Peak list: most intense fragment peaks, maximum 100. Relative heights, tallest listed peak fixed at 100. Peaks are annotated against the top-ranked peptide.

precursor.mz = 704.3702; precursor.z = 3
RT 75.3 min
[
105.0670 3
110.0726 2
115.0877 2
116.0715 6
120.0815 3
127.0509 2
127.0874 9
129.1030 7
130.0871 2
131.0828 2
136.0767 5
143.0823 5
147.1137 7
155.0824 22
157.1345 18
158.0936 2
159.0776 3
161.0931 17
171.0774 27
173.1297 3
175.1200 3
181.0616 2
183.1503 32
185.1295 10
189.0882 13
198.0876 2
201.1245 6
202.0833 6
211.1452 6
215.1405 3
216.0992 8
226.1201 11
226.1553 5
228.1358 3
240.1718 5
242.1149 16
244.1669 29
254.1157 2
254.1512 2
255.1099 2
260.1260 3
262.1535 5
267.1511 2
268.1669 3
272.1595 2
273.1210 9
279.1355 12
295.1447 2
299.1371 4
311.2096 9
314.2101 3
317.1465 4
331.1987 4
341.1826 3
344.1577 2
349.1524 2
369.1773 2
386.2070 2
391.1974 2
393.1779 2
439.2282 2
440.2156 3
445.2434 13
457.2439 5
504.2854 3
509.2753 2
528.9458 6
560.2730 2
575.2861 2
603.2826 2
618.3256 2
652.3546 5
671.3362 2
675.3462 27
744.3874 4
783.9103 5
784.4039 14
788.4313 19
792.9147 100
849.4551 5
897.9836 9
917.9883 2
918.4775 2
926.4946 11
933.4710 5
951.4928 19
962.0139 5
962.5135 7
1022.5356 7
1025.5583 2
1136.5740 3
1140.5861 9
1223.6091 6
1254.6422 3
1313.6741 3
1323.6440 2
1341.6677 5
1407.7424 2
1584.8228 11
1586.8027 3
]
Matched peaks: 792.91 -> y14 2+ | 183.15 -> int(PI-CO) | 244.17 -> y2 | 171.08 -> b2-H2O | 155.08 -> int(GP) | 161.09 -> a2 | 242.11 -> b3-H2O | 784.40 -> y14-NH3 2+ | 189.09 -> b2 | 445.24 -> y4 | 926.49 -> y17 2+ | 226.12 -> int(AGP) | 1584.82 -> y14 | 897.98 -> y16 2+ | 127.09 -> int(GP-CO) | 216.10 -> int(SAG) | 1022.54 -> b11 | 147.11 -> y1 | 129.10 -> y1-H2O | 962.51 -> y18 2+ isotope | 202.08 -> int(NS) | 211.15 -> int(PI) | 962.01 -> y18 2+ | 226.16 -> y2-H2O | 849.46 -> y15 2+ | 783.91 -> y14-H2O 2+ | 652.35 -> int(PGNNLR) | 136.08 -> immonium Y | 933.47 -> y8 | 744.39 -> y13 2+ | 299.14 -> b4-H2O | 331.20 -> y3 | 317.15 -> b4 | 268.17 -> int(GPI) | 260.13 -> b3 | 159.08 -> int(SA) | 228.14 -> int(NL) | 603.28 -> int(PYLDN) | 130.09 -> y1-NH3 | 560.27 -> y5 | 198.09 -> int(SAG-H2O) | 131.08 -> int(SA-CO) | 917.99 -> y17-NH3 2+ | 509.28 -> b6-H2O
Rank 1: TSAGPIPGNNLRPYLDNSPK - almost certain, 99%
PTMs: none; Elemental formula: C92H147N27O30; Precursor error: +3.8 ppm; Backbone bonds with an ion: 13 of 19; Measured neutral mass: 2110.089 Da
Likely co-fragmented peptide: ALSNAYIGNLESR, charge 2, m/z 704.37; its peaks: 175.12 -> y1 | 185.13 -> b2 | 262.15 -> y2 | 272.16 -> b3 | 386.21 -> b4 | 391.20 -> y3 | 457.24 -> b5 | 618.33 -> y5 | 675.35 -> y6 | 788.43 -> y7 | 951.49 -> y8 | 1136.57 -> y10 | 1223.61 -> y11

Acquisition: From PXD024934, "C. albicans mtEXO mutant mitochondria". The sample under study is from Candida albicans. Conditions of this sample: material: isolated mitochondria; extract: FASP trypsin digest. The digesting enzyme was trypsin. Instrument: LTQ Orbitrap Elite; fragmentation: HCD.